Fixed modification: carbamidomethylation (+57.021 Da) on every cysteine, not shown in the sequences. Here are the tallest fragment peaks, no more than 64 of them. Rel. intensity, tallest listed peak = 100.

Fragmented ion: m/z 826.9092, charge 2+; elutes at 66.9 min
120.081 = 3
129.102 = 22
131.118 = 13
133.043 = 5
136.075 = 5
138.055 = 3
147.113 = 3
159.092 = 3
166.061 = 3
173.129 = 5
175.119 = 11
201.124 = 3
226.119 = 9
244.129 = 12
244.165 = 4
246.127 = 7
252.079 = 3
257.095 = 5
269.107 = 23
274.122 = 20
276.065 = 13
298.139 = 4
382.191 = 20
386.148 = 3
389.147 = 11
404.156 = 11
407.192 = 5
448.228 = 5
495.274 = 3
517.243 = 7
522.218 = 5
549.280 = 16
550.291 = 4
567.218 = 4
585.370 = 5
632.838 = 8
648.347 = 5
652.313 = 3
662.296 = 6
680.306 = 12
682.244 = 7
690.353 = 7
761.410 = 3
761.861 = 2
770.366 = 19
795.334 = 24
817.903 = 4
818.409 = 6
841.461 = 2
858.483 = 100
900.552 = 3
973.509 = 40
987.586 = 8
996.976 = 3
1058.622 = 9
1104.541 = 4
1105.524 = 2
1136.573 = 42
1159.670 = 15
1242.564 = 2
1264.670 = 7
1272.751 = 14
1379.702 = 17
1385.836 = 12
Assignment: ICDKYDPLVTSWR 0.99
Formula: C74H113N19O22S | Monoisotopic mass: 1651.8028 Da | Mass error: +0.6 ppm | Matched intensity: 66% | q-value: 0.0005 | Protein match: Sushi domain-containing protein (A0A8C4NNZ1) | Residues: 335-347 | Taxon: Dicentrarchus labrax | Cleavage: one end was not made by the enzyme | Order taken from the database: P7-L8, S11-W12
Marked peaks:
133.043 → Imm-C(cam)
136.075 → Imm-Y
159.092 → Imm-W
173.129 → int(VT-CO)
175.119 → y1
201.124 → int(VT)
244.129 → int(DK)
246.127 → a2
274.122 → b2
276.065 → int(CD)
389.147 → b3
407.192 → int(DKY)
448.228 → y3
517.243 → b4
522.218 → int(DKYD)
549.280 → y4
632.838 → y10++
648.347 → y5
652.313 → a5
662.296 → b5-H2O
680.306 → b5
690.353 → y11++
761.861 → y12-NH3++
770.366 → y12++
795.334 → b6
817.903 → precursor-H2O++
818.409 → precursor-H2O++ iso1
841.461 → y7-NH3
858.483 → y7
973.509 → y8
1104.541 → b9
1136.573 → y9
1264.670 → y10
1379.702 → y11

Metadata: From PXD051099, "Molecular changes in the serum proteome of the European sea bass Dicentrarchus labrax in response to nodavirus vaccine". Sample origin: Dicentrarchus labrax. Experimental condition: material: blood serum. Peptides were produced with trypsin as the protease. Measured on Orbitrap Exploris 480.